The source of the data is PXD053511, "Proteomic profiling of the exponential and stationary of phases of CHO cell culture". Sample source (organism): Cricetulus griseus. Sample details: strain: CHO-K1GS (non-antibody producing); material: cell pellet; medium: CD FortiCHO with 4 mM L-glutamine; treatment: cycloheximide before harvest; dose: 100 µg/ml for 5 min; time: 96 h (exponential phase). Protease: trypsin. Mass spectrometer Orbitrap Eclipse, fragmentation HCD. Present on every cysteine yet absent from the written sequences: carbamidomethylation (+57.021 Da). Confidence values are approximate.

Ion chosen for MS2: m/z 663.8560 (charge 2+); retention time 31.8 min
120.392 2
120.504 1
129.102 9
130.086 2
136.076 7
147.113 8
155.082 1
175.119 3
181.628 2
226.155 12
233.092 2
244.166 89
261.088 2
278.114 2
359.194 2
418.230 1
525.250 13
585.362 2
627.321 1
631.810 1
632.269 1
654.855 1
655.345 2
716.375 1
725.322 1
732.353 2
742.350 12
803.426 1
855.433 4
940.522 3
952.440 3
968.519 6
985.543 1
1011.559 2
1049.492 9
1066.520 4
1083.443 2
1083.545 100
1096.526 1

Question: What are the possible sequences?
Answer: RVQNEDLLDPK
Confidence: almost certain

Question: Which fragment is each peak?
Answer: y1-H2O at 129.102 | y1-NH3 at 130.086 | y1 at 147.113 | y2-H2O at 226.155 | y2 at 244.166 | y3 at 359.194 | y5 at 585.362 | b5 at 627.321 | precursor-H2O^2 at 654.855 | precursor-NH3^2 at 655.345 | b6-NH3 at 725.322 | b6 at 742.350 | b7 at 855.433 | a8 at 940.522 | b8 at 968.519 | b9-NH3 at 1066.520 | b9 at 1083.545
Probably mixed in: YNPGYNAEVGDK [z=2] - b2 at 278.114 | y4 at 418.230 | y7 at 732.353 | y9 at 952.440 | y10 at 1049.492